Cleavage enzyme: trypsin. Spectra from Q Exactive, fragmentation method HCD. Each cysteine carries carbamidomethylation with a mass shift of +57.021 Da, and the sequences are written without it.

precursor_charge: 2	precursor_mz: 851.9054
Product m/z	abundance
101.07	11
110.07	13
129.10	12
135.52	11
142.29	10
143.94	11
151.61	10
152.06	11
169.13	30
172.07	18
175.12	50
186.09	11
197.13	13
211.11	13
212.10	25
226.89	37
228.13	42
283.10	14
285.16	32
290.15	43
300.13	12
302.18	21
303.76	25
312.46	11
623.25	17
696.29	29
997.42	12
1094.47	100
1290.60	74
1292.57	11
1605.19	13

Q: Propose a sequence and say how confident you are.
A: INGQPVPTAEYQDDR - very high, 99%

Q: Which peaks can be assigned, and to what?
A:
175.12  y1
290.15  y2
696.29  y5
997.42  y8
1094.47  y9
1290.60  y11
228.13  b2
285.16  b3
211.11  b2-NH3
169.13  internal-PV-CO
172.07  internal-NG
186.09  internal-GQ
197.13  internal-PV
300.13  internal-NGQ
101.07  immonium Q